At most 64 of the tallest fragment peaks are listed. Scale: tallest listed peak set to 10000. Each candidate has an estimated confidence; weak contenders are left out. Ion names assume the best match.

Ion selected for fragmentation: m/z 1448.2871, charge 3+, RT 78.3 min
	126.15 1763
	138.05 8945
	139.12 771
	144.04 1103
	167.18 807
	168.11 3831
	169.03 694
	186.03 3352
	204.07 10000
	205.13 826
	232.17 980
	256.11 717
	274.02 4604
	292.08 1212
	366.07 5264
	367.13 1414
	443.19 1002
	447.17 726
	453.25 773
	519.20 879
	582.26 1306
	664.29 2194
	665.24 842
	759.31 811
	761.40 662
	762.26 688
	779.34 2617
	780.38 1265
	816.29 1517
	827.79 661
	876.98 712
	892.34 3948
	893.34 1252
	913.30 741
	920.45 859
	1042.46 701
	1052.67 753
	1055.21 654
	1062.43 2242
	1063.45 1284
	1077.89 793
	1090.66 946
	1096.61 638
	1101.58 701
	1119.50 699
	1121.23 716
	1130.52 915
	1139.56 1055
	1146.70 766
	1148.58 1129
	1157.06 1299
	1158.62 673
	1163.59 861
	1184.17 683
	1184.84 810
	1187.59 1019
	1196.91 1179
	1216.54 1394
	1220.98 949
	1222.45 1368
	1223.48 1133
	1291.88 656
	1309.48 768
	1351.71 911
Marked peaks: y2 (232.17); y4 (447.17); y6 (664.29); y7 (779.34); y8 (892.34); y10 (1062.43); y11 (1222.45); y21^2+ (1220.98); b7 (816.29); b8 (913.30); b10 (1139.56); b22^2+ (1146.70); y7-H2O (761.40); y7-NH3 (762.26); b4-H2O (443.19); y6 isotope (665.24); y7 isotope (780.38); y8 isotope (893.34); y10 isotope (1063.45); y11 isotope (1223.48)
Rank 1: SFPEPEEPPEGGSYAGSLAEPYEELEAEEC(cam)GILDGC(cam)TNGR, probability 90%
Modified residues: carbamidomethylation on C30 and carbamidomethylation on C36
Elemental formula: C184H272N46O72S2
Precursor mass error: -1.9 ppm
Explained intensity: 28%
Backbone bonds with an ion: 12 of 39
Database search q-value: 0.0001

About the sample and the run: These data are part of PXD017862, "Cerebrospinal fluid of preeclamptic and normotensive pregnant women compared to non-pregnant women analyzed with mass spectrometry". The specimen is from Homo sapiens. Sample details: material: cerebrospinal fluid; clinical group: preeclampsia. Digestion: trypsin. The instrument used was Orbitrap Fusion Lumos. Fragment m/z values are accurate only to about 0.5.